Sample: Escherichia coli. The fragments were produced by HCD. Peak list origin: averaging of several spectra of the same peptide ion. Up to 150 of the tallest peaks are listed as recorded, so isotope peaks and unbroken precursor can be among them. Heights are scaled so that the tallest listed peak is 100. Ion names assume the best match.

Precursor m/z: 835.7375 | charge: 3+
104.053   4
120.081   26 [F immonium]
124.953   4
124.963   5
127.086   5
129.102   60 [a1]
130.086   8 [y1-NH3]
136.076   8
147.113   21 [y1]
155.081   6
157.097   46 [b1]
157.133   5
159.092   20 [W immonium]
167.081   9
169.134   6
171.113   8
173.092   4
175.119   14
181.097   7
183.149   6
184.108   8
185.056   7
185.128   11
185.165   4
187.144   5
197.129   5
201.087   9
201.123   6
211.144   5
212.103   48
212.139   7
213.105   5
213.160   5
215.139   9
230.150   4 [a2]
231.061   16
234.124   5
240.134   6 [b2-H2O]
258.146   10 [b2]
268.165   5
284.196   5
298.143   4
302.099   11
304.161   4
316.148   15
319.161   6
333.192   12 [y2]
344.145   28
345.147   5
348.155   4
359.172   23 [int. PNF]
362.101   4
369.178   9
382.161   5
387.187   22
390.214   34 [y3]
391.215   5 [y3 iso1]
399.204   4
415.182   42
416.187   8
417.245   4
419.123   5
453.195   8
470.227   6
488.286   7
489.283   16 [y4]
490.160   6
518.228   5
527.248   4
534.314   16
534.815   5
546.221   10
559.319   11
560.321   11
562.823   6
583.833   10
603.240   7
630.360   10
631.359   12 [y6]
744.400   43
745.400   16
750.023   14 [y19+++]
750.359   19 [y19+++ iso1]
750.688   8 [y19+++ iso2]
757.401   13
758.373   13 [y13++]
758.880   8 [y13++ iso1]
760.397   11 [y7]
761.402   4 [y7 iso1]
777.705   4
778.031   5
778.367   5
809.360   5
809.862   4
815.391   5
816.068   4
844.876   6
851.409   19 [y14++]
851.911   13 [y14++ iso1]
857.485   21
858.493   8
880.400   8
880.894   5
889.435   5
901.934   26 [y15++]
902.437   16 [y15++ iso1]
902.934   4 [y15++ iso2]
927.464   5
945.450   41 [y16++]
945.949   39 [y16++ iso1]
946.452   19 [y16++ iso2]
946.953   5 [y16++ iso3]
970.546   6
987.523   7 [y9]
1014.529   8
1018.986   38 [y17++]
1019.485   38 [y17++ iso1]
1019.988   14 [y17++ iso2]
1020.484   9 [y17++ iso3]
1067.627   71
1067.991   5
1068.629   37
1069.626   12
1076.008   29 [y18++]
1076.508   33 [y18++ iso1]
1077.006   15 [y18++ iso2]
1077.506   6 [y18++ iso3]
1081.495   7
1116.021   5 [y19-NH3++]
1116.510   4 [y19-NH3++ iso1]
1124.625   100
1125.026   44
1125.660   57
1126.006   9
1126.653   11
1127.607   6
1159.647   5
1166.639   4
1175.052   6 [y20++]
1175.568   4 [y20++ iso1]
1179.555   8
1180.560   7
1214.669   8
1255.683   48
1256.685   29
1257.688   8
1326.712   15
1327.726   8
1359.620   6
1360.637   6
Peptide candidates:
1) [Carbamyl]-LTPNFSTWRPC[Carbamidomethyl]DQVEAAVGWK - 99%
Modified residues: carbamylation on the N-terminus and carbamidomethylation on C11
Calculated monoisotopic mass: 2504.1907 Da
Bonds covered: 15 of 20
Protein: Transketolase 2 (tktB, P33570)
Position in protein: 483-503
Species: Escherichia coli